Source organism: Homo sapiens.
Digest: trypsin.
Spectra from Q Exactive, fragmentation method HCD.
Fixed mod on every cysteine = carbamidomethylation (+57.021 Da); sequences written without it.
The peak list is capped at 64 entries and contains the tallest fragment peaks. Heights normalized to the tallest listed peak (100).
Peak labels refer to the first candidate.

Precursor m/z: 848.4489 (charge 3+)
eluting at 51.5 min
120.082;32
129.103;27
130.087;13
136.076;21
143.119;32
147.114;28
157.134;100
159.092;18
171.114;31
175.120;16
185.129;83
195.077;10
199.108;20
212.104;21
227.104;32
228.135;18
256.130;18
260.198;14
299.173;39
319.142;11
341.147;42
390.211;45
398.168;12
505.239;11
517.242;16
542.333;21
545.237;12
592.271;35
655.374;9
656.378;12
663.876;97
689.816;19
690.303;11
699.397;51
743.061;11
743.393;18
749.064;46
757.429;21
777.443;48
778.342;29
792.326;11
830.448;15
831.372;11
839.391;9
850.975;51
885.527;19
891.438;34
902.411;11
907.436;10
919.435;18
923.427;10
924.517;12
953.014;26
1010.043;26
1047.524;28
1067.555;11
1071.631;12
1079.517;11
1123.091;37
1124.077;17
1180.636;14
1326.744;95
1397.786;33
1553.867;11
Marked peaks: [(147.114, "y1 +K"), (260.198, "y2 +I"), (542.333, "y5 +PNA"), (656.378, "y6 +N"), (757.429, "y7 +T"), (885.527, "y8 +K"), (1071.631, "y10 +SV"), (1326.744, "y13 +PGT"), (663.876, "y13^2"), (1397.786, "y14 +A"), (699.397, "y14^2"), (1553.867, "y16 +GV"), (777.443, "y16^2"), (850.975, "y17^2 +F"), (924.517, "y18^2 +F"), (953.014, "y19^2 +G"), (1010.043, "y20^2 +N"), (1123.091, "y22^2 +PE"), (749.064, "y22^3"), (185.129, "b2 +AI"), (299.173, "b3 +N"), (129.103, "y1-H2O"), (130.087, "y1-NH3"), (157.134, "a2"), (143.119, "internal-VA-CO"), (171.114, "internal-VA"), (199.108, "internal-PE-CO"), (212.104, "internal-NP"), (227.104, "internal-PE"), (228.135, "internal-IN"), (256.130, "internal-PGT"), (319.142, "internal-NGF"), (341.147, "internal-NPE"), (398.168, "internal-PENG"), (545.237, "internal-PENGF"), (120.082, "immonium F")]
Candidate: AINPENGFFGVAPGTSVKTNPNAIK (99%)
Chemical formula: C114H179N31O35
Calculated mass: 2542.3180 Da
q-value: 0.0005
Source protein: Phosphoenolpyruvate carboxykinase, cytosolic [GTP] (PCK1, P35558)
Protein positions: 325-349
Organism: Homo sapiens
Neutral mass: 2542.325 Da